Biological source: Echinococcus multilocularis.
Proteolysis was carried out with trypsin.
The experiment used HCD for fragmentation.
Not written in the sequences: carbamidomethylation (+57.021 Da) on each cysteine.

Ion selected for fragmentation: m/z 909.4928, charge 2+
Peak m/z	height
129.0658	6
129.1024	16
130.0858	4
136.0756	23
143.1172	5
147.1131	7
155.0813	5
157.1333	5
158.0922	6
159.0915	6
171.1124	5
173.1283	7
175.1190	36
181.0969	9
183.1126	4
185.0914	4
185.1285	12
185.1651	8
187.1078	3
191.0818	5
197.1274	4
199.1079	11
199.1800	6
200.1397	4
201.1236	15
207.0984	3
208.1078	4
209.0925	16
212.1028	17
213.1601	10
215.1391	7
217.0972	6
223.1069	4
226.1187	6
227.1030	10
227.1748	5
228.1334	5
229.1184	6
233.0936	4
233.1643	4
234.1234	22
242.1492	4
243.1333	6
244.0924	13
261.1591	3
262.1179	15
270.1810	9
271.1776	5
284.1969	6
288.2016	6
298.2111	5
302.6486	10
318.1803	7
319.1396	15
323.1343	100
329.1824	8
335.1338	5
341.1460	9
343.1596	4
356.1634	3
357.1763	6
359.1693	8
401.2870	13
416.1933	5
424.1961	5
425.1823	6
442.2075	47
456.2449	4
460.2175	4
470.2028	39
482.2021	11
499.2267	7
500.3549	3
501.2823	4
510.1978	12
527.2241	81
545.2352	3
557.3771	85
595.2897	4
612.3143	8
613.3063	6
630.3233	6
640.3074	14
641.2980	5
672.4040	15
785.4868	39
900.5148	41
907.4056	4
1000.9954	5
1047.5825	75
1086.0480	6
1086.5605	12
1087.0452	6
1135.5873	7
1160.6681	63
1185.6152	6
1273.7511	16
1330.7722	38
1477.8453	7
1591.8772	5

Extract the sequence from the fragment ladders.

Precursor m/z = 909.4928, charge = 2+, neutral mass = 1816.971 Da.

Starting from water plus a proton (19.018), the y series reads from the C-terminus:
y1 175.1190: +156.1012 = R
y2 288.2016: +113.0826 = L/I
y3 401.2870: +113.0854 = L/I
y4 500.3549: +99.0679 = V
y5 557.3771: +57.0222 = G
y6 672.4040: +115.0269 = D
y7 785.4868: +113.0828 = L/I
y8 900.5148: +115.0280 = D
y9 1047.5825: +147.0677 = F
y10 1160.6681: +113.0856 = L/I
y11 1273.7511: +113.0830 = L/I
y12 1330.7722: +57.0211 = G
y13 1477.8453: +147.0731 = F
y14 1591.8772: +114.0319 = N
Subtracting the last y ion from MH+: 226.10 = a gap, perhaps E + P

b series | from N-terminus | start H+ (1.007):
b2 227.1030: +226.0957 = a gap, perhaps E + P
b3 341.1460: +114.0430 = N
b5 545.2352: +204.0892 = a gap, perhaps F + G

From these steps alone: <gap 226.0957>NFGLLFDLDGVLLR. Any L could be I.

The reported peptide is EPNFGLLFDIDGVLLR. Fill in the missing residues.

EP accounts for the 226.0957 gap (calc. 226.095).
Total: 1816.972 Da calculated, 1816.971 Da from the precursor.

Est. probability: 0.99
Ions assigned:
int. GL-CO 143.1172
y1-NH3 158.0922
int. GL 171.1124
y1 175.1190
int. VL-CO 185.1651
a2 199.1079
int. LL-CO 199.1800
int. DI-CO 201.1236
b2-H2O 209.0925
int. PN 212.1028
int. VL 213.1601
b2 227.1030
int. LL 227.1748
int. DI 229.1184
int. LF-CO 233.1643
int. NF-CO 234.1234
int. LF 261.1591
int. NF 262.1179
int. GVL 270.1810
y2-NH3 271.1776
int. GLL 284.1969
y2 288.2016
int. FGL 318.1803
int. NFG 319.1396
b3-H2O 323.1343
b3 341.1460
int. PNF 359.1693
y3 401.2870
int. PNFG 416.1933
b4-H2O 470.2028
y4 500.3549
b5-H2O 527.2241
b5 545.2352
y5 557.3771
b6-H2O 640.3074
b6-NH3 641.2980
y6 672.4040
y7 785.4868
y8 900.5148
y9 1047.5825
y10 1160.6681
y11 1273.7511
y12 1330.7722
y13 1477.8453
y14 1591.8772